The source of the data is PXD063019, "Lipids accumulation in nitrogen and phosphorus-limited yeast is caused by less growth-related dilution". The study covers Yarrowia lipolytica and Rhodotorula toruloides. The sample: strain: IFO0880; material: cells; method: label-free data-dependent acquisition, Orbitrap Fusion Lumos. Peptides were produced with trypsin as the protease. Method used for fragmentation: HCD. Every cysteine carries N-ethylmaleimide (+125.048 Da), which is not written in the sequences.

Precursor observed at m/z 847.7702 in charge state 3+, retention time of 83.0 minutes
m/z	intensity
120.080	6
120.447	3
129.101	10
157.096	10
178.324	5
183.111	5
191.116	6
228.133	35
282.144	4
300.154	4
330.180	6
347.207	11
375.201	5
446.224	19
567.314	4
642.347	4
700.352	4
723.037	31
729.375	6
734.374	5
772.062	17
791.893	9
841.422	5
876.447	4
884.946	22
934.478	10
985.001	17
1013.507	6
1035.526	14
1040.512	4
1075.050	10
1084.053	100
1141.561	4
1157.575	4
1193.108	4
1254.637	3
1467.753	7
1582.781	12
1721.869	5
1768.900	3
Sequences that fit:
#1 GVAFPTTVSVN[Deamidated]NVLQHFSPVPSDK 0.95
Chemical formula: C115H177N29O36
Precursor error: -0.9 ppm
Intensity explained: 83%
Backbone bonds with an ion: 17 of 23
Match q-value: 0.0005
Observed mass: 2540.289 Da
Peaks accounted for: y20++ = 1084.053, b3 = 228.133, y16++ = 884.946, y4 = 446.224, y21+++ = 772.062, y18++ = 985.001, y19++ = 1035.526, y14 = 1582.781, a4 = 347.207, y17++ = 934.478, b2 = 157.096, y20-H2O++ = 1075.050, a2 = 129.101, y14++ = 791.893, y13 = 1467.753, F immonium = 120.080, y7 = 729.375, y9 = 1013.507, y13++ = 734.374, y15++ = 841.422, b4 = 375.201, internal PTT = 300.154, y22++ = 1193.108, internal PTT-H2O = 282.144, y8 = 876.447, y21++ = 1157.575, y10 = 1141.561, y6 = 642.347, y11 = 1254.637, y16 = 1768.900